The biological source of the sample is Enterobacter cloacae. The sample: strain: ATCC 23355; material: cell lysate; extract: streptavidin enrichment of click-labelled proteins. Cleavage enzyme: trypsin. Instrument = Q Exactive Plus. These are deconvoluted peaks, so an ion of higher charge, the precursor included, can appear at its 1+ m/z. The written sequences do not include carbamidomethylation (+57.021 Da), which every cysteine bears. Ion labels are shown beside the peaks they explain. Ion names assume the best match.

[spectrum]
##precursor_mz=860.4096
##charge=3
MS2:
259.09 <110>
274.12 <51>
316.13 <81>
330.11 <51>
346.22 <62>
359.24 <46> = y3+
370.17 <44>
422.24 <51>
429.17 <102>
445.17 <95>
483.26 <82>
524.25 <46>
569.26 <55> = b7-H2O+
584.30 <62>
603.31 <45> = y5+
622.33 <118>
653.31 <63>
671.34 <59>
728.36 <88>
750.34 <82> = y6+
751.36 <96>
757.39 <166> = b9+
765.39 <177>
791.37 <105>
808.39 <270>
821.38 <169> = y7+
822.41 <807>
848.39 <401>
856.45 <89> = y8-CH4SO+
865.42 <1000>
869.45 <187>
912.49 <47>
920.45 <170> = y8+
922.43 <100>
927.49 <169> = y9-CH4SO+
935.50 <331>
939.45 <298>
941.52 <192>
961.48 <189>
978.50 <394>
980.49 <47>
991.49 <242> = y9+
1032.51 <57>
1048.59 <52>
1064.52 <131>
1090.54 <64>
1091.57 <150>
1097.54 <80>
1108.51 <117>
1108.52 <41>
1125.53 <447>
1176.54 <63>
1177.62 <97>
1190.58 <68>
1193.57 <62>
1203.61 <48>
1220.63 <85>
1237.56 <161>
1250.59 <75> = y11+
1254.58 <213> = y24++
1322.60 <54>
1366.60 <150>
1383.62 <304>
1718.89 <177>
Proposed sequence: ASGGNSILGELSNECVAVAM(+15.99)EDALR
Certainty: 90%
Modifications: oxidation on M20
Precursor error: +2.6 ppm
Intensity explained: 16%
Cleavages seen: 9 of 24
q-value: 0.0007
Neutral mass: 2578.207 Da
Residues whose order the peaks leave open: S2-G9, E10-E14, C15-V16, E21-D22, A23-R25